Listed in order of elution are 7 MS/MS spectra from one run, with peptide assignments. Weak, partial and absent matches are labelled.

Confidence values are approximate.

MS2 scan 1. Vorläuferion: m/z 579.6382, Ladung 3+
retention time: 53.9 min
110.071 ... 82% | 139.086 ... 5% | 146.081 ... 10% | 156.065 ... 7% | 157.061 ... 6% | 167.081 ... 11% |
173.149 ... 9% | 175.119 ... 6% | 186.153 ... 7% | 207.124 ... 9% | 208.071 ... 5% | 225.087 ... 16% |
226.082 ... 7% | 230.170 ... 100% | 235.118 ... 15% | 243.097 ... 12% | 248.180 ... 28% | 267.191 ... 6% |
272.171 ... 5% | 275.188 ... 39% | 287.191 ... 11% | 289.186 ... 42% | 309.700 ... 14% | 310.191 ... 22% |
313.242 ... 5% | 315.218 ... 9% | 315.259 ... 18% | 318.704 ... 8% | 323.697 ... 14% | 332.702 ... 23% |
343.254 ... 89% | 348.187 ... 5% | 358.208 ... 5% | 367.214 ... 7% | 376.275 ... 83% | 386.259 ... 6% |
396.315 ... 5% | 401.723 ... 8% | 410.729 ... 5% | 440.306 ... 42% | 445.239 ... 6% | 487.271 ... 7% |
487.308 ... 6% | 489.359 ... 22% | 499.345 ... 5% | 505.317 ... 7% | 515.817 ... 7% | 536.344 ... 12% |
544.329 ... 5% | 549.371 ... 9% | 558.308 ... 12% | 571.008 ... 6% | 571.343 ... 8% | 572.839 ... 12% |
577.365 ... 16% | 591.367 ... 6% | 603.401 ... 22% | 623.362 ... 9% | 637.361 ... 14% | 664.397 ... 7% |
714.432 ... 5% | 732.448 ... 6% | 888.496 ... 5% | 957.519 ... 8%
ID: [+229.1629]-LPHSS[+79.9663]SSENIK[+229.1629] - 0.80; else [+229.1629]-LPHSSS[+79.9663]SENIK[+229.1629] - 0.10
Protein match: Protein phosphatase Slingshot homolog 2 (SSH2, Q76I76); Organism: Homo sapiens; Precursor neutral mass: 1735.893 Da
Peak annotations for the leading candidate:
110.07  Imm-H
207.12  internal PH-CO
230.17  intact tag
235.12  internal PH
289.19  b3(2+)
315.26  a1
323.70  b4-H2O(2+)
332.70  b4(2+)
343.25  b1
358.21  y4-NH3(2+)
367.21  b5-H3PO4(2+)
376.28  y1
410.73  b6-H3PO4(2+)
440.31  b2
489.36  y2
549.37  a3
577.37  b3
603.40  y3
664.40  b4
714.43  y4-H2O
732.45  y4
888.50  y6-H2O

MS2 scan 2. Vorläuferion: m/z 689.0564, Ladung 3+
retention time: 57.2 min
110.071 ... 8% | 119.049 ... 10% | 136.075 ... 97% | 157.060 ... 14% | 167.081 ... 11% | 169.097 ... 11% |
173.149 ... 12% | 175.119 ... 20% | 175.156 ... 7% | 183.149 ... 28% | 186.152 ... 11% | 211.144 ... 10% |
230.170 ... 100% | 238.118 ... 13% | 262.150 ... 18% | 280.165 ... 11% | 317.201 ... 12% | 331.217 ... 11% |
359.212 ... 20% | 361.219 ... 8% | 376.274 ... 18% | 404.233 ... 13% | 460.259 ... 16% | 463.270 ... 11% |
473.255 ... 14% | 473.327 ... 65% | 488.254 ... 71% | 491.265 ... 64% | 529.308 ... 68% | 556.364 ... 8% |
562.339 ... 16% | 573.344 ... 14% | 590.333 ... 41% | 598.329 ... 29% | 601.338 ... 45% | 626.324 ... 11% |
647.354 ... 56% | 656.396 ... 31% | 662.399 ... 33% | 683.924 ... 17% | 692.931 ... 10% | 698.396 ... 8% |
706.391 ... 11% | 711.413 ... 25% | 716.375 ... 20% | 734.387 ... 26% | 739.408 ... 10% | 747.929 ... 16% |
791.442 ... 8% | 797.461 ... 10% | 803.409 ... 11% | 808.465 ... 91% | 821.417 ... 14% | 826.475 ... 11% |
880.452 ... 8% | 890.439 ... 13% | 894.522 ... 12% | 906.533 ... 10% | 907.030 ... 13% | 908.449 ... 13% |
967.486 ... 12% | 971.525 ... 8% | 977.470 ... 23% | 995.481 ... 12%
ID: [+229.1629]-EEIPVQEK[+229.1629]T[+79.9663]PK[+229.1629] - 0.99
Mass error: -0.1 ppm; Protein match: RAD51-associated protein 1 (RAD51AP1, Q96B01); Organism: Homo sapiens; Precursor neutral mass: 2064.147 Da
Peak annotations:
230.17  intact tag
331.22  a1
359.21  b1
376.27  y1
460.26  a2
473.33  y2
488.25  b2
556.36  y3-H3PO4
573.34  a3
601.34  b3
656.40  precursor-H3PO4(3+)
683.92  y8-H3PO4(2+)
698.40  b4
747.93  b9-H3PO4(2+)
797.46  b5

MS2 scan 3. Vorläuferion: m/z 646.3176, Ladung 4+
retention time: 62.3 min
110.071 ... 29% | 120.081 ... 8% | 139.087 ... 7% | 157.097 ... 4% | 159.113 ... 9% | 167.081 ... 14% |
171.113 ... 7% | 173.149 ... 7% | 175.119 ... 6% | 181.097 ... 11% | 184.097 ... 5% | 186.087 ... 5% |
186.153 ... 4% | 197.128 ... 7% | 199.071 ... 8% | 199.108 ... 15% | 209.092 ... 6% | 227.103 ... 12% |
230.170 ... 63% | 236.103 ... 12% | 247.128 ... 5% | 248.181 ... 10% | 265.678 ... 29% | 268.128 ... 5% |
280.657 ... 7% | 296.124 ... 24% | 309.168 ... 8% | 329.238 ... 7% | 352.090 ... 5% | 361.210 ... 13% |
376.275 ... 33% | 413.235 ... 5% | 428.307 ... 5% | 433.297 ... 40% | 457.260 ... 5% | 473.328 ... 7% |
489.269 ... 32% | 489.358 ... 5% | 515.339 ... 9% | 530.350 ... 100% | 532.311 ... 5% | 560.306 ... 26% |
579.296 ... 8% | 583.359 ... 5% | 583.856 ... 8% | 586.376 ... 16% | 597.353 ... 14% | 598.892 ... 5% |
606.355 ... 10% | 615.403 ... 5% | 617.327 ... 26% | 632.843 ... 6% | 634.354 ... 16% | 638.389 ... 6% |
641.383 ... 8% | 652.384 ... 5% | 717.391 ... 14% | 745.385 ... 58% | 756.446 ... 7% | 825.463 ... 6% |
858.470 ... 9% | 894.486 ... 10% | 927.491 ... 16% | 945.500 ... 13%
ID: [+229.1629]-MQAGQISVQSSEPSS[+79.9663]PEPGK[+229.1629] - 0.95
Mass error: -3.4 ppm; Protein match: Zinc finger E-box-binding homeobox 1 (ZEB1, P37275); Organism: Homo sapiens; Precursor neutral mass: 2581.241 Da
Peak annotations:
186.09  internal GQ
199.11  internal EP-CO
209.09  internal EP-H2O
227.10  internal EP
230.17  intact tag
265.68  y3(2+)
352.09  internal PSS[+79.9663]
361.21  b1
376.28  y1
413.24  y6-H3PO4(2+)
433.30  y2
489.27  b2
530.35  y3
532.31  a3
560.31  b3
617.33  b4
641.38  y4-H2O
717.39  a5
745.39  b5
756.45  y5
825.46  y6-H3PO4
858.47  b6
927.49  b7-H2O
945.50  b7

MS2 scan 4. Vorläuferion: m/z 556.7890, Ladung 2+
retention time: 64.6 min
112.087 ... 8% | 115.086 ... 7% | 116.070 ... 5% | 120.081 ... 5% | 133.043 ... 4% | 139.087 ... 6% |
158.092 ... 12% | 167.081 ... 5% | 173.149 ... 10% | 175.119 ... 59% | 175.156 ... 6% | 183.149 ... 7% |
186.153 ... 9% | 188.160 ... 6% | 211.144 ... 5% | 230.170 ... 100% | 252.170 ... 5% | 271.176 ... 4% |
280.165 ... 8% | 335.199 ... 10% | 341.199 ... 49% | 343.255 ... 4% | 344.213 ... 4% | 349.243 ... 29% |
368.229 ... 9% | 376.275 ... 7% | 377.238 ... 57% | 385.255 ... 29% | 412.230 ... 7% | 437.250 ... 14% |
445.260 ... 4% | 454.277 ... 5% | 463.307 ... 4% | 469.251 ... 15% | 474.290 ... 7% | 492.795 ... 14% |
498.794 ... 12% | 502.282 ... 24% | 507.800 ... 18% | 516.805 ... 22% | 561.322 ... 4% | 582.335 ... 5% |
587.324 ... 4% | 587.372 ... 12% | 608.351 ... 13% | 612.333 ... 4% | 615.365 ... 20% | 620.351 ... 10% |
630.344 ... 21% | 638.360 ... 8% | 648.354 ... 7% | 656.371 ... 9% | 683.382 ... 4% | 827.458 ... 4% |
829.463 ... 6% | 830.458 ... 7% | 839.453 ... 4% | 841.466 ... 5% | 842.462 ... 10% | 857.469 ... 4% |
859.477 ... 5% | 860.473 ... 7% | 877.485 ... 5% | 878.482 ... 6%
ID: [+229.1629]-FPSS[+79.9663]PLR - 0.98
Mass error: +0.4 ppm; Protein match: Retinoblastoma-associated protein (RB1, P06400); Organism: Homo sapiens; Precursor neutral mass: 1111.563 Da
Peak annotations:
112.09  Imm-R-NH3
120.08  Imm-F
158.09  y1-NH3
175.12  y1
230.17  intact tag
271.18  y2-NH3
349.24  a1
368.23  y3-NH3
377.24  b1
385.26  y3
454.28  y4-H3PO4
474.29  b2
507.80  precursor-H3PO4(2+)
561.32  b3
630.34  b4-H3PO4
638.36  y6-H3PO4

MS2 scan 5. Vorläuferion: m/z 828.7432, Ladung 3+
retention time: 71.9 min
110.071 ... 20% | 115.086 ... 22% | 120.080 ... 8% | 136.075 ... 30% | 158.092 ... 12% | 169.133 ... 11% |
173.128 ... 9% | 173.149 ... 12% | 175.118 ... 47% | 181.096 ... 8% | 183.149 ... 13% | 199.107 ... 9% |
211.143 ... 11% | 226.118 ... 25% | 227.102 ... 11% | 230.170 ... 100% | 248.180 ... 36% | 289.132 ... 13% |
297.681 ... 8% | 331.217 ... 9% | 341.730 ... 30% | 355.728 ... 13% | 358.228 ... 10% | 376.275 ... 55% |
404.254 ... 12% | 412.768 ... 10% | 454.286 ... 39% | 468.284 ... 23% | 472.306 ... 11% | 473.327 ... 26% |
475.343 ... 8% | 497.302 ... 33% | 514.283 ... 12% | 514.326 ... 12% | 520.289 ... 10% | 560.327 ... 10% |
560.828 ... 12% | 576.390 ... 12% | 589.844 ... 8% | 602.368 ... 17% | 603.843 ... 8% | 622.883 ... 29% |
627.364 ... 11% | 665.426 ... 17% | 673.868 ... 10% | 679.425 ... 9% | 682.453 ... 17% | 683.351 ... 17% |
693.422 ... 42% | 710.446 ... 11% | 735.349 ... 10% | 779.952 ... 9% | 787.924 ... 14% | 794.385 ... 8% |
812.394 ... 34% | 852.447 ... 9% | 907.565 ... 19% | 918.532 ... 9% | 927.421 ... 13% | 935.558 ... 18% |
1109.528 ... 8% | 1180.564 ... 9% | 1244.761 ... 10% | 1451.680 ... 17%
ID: [+229.1629]-QRPVPQPSSAS[+79.9663]LDEYTLMR - 0.98
Mass error: -0.2 ppm; Protein match: Insulin receptor substrate 2 (IRS2, Q9Y4H2); Organism: Homo sapiens; Precursor neutral mass: 2483.208 Da
Peak annotations:
136.08  Imm-Y
158.09  y1-NH3
175.12  y1
226.12  internal PQ
230.17  intact tag
289.13  y2-NH3
297.68  b3-NH3(2+)
355.73  b4(2+)
358.23  b1
404.25  b5(2+)
468.28  b6(2+)
497.30  b2-NH3
514.33  b2
520.29  y4
560.33  b8(2+)
560.83  b8(2+) M+1
603.84  b9(2+)
673.87  b11-H3PO4(2+)
682.45  a4
683.35  y5
693.42  b4-NH3
710.45  b4
787.92  b13-H3PO4(2+)
794.39  y6-H2O
812.39  y6
852.45  b14-H3PO4(2+)
907.57  a6
918.53  b6-NH3
927.42  y7
935.56  b6
1109.53  y9-H3PO4
1180.56  y10-H3PO4
1451.68  y13-H3PO4

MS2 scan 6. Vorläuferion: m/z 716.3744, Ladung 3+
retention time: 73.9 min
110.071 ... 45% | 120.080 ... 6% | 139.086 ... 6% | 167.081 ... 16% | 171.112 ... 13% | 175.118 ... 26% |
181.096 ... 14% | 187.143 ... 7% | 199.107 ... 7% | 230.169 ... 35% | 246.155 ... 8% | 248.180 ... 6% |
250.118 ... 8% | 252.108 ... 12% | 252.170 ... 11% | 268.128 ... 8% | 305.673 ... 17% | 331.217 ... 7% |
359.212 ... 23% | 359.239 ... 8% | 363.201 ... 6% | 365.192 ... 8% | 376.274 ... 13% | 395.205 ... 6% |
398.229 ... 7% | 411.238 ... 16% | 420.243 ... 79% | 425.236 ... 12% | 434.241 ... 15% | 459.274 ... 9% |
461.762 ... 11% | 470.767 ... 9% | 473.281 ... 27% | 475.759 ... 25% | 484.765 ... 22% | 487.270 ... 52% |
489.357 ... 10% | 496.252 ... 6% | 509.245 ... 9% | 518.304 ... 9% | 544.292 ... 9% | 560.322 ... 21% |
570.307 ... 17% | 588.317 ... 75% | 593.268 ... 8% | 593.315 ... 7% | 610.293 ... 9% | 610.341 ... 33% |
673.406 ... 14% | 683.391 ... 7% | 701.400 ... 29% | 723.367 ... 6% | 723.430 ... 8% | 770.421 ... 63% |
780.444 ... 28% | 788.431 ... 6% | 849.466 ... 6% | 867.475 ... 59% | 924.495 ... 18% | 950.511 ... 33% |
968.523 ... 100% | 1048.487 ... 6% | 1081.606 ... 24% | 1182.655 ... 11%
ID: [+229.1629]-EQTLS[+79.9663]PTITSGLHNIAR - 0.80; else [+229.1629]-EQTLSPT[+79.9663]ITSGLHNIAR - 0.10; else [+229.1629]-EQTLSPTIT[+79.9663]SGLHNIAR - 0.05
Protein match: Protein transport protein Sec31A (SEC31A, O94979); Organism: Homo sapiens; Precursor neutral mass: 2146.101 Da
Peak annotations for the leading candidate:
110.07  Imm-H
171.11  internal GL
175.12  y1
181.10  internal PT-H2O
199.11  internal PT
230.17  intact tag
246.16  y2
252.11  internal HN
305.67  y5(2+)
331.22  a1
359.21  b1
359.24  y3
365.19  internal LHN
395.21  internal SGLH
425.24  y8-H2O(2+)
434.24  y8(2+)
459.27  a2
473.28  y4
475.76  y9-H2O(2+)
484.77  y9(2+)
487.27  b2
560.32  a3
570.31  b3-H2O
588.32  b3
593.32  y5-NH3
610.34  y5
673.41  a4
683.39  b4-H2O
701.40  b4
770.42  b5-H3PO4
780.44  y7
849.47  y8-H2O
867.48  y8
950.51  y9-H2O
968.52  y9
1048.49  b7-H2O
1081.61  y10
1182.66  y11

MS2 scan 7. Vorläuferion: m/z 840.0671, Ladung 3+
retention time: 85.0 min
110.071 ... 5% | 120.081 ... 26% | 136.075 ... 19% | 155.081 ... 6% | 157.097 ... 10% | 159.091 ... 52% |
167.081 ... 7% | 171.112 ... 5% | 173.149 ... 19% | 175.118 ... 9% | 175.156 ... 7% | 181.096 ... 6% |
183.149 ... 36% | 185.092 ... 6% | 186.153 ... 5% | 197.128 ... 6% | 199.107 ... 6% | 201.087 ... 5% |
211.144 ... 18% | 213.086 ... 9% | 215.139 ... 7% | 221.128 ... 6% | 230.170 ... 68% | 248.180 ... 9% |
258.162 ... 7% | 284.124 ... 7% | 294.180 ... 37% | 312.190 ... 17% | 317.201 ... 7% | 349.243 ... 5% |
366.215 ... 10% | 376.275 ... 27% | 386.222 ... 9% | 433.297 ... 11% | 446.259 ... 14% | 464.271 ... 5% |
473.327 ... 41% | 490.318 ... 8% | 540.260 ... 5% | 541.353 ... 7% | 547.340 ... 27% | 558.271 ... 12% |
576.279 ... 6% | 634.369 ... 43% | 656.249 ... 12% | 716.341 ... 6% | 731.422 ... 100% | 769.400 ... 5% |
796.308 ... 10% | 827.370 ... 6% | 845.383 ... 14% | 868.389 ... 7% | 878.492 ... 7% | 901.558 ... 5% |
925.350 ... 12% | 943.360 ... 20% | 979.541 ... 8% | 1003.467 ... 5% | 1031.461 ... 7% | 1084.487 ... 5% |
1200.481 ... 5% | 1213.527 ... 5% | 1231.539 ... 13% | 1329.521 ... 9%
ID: [+229.1629]-SS[+79.9663]GDGTEWAEPITFPSGGGK[+229.1629] - 0.95
Mass error: -1.4 ppm; Protein match: Isoform Alpha of Striatin-3 (STRN3, Q13033-2); Organism: Homo sapiens; Precursor neutral mass: 2517.179 Da
Peak annotations:
120.08  Imm-F
157.10  internal PS-CO
159.09  Imm-W
167.08  internal PS-H2O
183.15  internal PI-CO
185.09  internal PS
197.13  internal IT-H2O
201.09  internal AE
211.14  internal PI
215.14  internal IT
230.17  intact tag
294.18  internal PIT-H2O
312.19  internal PIT
317.20  b1
366.22  y6(2+)
376.28  y1
386.22  b2-H3PO4
433.30  y2
490.32  y3
547.34  y4
558.27  b4-H3PO4
634.37  y5
656.25  b4
716.34  b6-H3PO4
731.42  y6
796.31  b6-H2O
845.38  b7-H3PO4
878.49  y7
925.35  b7-H2O
943.36  b7
979.54  y8
1031.46  b8-H3PO4
1200.48  b9
1231.54  b10-H3PO4
1329.52  b10

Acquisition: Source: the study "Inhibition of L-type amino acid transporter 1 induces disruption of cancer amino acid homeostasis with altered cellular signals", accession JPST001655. The biological source of the sample is Homo sapiens. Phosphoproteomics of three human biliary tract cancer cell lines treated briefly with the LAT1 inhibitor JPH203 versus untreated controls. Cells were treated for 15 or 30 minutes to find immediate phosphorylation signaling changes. Experimental condition: material: biliary tract cancer cells; strain: KKU-100; time: 15 min; extract: Fe(III)-IMAC phosphopeptide enrichment. Protease used: trypsin. Acquisition instrument: Q Exactive.